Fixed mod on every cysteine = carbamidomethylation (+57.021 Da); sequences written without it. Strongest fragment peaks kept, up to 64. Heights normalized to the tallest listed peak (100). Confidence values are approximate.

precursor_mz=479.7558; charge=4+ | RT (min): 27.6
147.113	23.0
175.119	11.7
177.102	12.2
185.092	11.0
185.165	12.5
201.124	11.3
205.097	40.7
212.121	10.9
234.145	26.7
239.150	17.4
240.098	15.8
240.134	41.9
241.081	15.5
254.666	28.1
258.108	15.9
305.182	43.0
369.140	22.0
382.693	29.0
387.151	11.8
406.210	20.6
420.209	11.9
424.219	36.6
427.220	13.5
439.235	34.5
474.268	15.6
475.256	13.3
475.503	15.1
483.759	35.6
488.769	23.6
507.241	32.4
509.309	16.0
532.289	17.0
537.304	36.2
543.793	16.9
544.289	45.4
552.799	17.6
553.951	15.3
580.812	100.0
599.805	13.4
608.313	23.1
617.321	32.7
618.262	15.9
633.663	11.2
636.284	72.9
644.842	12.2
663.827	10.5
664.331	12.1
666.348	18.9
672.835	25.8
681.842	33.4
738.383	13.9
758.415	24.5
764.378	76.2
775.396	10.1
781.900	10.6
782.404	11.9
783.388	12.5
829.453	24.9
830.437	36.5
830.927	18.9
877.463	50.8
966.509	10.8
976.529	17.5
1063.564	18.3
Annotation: 147.11 is y1, 234.15 is y2, 305.18 is y3, 420.21 is y4, 507.24 is y5, 636.28 is y6, 764.38 is y7, 382.69 is y7++, 877.46 is y8, 439.24 is y8++, 976.53 is y9, 488.77 is y9++, 552.80 is y10++, 617.32 is y11++, 681.84 is y12++, 738.38 is y13++, 781.90 is y14++, 553.95 is y15+++, 543.79 is y10-H2O++, 544.29 is y10-NH3++, 608.31 is y11-H2O++, 672.84 is y12-H2O++, 239.15 is b2-H2O, 240.13 is b2-NH3, 424.22 is b4-NH3, 212.12 is b4-H2O++, 537.30 is b5-NH3, 666.35 is b6-NH3, 475.26 is precursor-H2O++++, 475.50 is precursor-NH3++++, 185.09 is internal-PS, 201.12 is internal-SL, 240.10 is internal-EQ-H2O, 258.11 is internal-EQ, 369.14 is internal-EEQ-H2O, 387.15 is internal-EEQ, 427.22 is internal-PSLE, 782.40 is y14++ iso1
Peptide: QKPSLEEQVIKESDASK
Assignment confidence: 0.99
Calculated monoisotopic mass: 1914.9898 Da; Intensity explained: 64%; Bond coverage: 15 of 16; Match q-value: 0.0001; Protein match: Kinectin (Ktn1, Q61595); Organism: Mus musculus
Probably co-isolated: FGAPPHAGGGIGLER [z=3] - 175.12 is y1, 205.10 is b2, 474.27 is y4, 758.42 is y8, 829.45 is y9, 966.51 is y10, 1063.56 is y11

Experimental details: Derived from Mus musculus. Recorded for this sample: strain: B16F10; material: cells; genotype: stable expression of TurboID-MFN2; extract: streptavidin pull-down of biotinylated proteins. Proteins were digested with trypsin. Fragmentation was carried out by HCD, with Q Exactive as the instrument.